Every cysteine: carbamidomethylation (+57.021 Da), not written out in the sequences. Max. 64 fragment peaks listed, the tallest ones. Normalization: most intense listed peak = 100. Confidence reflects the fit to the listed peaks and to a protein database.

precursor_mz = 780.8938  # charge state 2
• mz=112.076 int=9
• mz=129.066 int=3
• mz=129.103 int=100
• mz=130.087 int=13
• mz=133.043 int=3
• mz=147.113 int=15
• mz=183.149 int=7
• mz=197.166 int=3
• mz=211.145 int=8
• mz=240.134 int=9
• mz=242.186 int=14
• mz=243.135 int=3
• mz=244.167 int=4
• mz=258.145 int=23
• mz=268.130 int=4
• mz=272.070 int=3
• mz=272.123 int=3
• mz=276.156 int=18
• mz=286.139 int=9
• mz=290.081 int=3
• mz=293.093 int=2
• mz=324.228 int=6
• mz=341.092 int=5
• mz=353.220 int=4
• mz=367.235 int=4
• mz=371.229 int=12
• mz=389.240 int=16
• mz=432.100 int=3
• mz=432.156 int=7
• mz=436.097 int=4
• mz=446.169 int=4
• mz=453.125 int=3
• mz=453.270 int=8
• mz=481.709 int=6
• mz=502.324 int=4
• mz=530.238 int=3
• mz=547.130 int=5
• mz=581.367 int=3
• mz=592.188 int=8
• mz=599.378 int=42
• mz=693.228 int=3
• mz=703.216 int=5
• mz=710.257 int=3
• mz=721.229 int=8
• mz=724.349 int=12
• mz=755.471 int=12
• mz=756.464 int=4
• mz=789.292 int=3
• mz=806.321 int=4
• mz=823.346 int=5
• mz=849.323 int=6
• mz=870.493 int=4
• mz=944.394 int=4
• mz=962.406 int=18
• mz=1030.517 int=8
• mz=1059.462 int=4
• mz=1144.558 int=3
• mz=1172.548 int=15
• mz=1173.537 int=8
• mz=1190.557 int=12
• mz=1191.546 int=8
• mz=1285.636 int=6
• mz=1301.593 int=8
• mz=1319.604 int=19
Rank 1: LKECCDK[+27.9949]PLLEK - 0.90
Modifications: formylation on K7; Molecular formula: C66H113N17O22S2; Error: +2.8 ppm; Intensity explained: 82%; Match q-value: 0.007; Source protein: Albumin (ALB, P02769); Protein's organism: Bos taurus; Precursor neutral mass: 1559.773 Da
Ion assignments:
147.113 → y1
276.156 → y2
389.240 → y3
502.324 → y4
599.378 → y5
755.471 → y6
870.493 → y7
1030.517 → y8
1190.557 → y9
1319.604 → y10
724.349 → y11^2
242.186 → b2
371.229 → b3
806.321 → b6
962.406 → b7
481.709 → b7^2
1059.462 → b8
530.238 → b8^2
1172.548 → b9
1285.636 → b10
129.103 → y1-H2O
130.087 → y1-NH3
258.145 → y2-H2O
581.367 → y5-H2O
1173.537 → y9-NH3
1301.593 → y10-H2O
353.220 → b3-H2O
789.292 → b6-NH3
944.394 → b7-H2O
1144.558 → a9
183.149 → internal PL-CO
211.145 → internal PL
243.135 → internal LE
272.070 → internal EC-H2O
272.123 → internal DK[+27.9949]
290.081 → internal EC
324.228 → internal PLL
367.235 → internal K[+27.9949]PL
432.156 → internal CDK[+27.9949]
436.097 → internal CCD
453.270 → internal PLLE
592.188 → internal CCDK[+27.9949]
133.043 → Imm-C(cam)

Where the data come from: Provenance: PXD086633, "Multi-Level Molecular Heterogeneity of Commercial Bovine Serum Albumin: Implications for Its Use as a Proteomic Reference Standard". This sample is of Bos taurus origin. Experimental condition: material: commercial serum albumin preparation; commercial source: VWR; extract: reduced, carbamidomethylated, trypsin digest. Protease for the digest: trypsin. Acquisition: HCD on Q Exactive.